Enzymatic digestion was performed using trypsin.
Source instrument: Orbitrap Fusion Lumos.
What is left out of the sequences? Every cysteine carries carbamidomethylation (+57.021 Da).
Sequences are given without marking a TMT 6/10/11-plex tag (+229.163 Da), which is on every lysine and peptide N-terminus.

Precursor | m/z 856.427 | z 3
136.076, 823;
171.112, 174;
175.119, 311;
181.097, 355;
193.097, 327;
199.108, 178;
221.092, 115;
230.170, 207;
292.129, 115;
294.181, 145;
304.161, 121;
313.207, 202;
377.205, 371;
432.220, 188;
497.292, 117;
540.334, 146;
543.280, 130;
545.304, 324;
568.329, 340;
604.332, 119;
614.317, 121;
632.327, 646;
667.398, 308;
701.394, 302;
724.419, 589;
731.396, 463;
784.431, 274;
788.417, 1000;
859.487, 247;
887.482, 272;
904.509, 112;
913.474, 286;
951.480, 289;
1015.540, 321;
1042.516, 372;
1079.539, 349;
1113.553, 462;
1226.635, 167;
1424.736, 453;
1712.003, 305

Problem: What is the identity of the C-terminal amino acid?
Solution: Arginine, symbol R.

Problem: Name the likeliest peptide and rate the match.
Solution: {"M[+15.9949]PSAVGYQPTLAEEM[+15.9949]GVLQER": 0.99}

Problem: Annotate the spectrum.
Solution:
  136.076 immonium Y
  171.112 internal-AV
  175.119 y1
  181.097 internal-PT-H2O
  193.097 internal-GY-CO
  199.108 internal-PT
  221.092 internal-GY
  230.170 whole tag
  292.129 internal-YQ
  304.161 y2
  377.205 b1
  432.220 y3
  497.292 b3-CH4SO
  543.280 b3-H2O
  545.304 y4
  568.329 b4-CH4SO
  604.332 a4
  614.317 b4-H2O
  632.327 b4
  667.398 b5-CH4SO
  701.394 y6
  724.419 b6-CH4SO
  731.396 b5
  784.431 y7-CH4SO
  788.417 b6
  887.482 b7-CH4SO
  913.474 y8-CH4SO
  951.480 b7
  1015.540 b8-CH4SO
  1042.516 y9-CH4SO
  1079.539 b8
  1113.553 y10-CH4SO
  1226.635 y11-CH4SO
  1424.736 y13-CH4SO

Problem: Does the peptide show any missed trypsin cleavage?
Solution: Missed cleavages: none.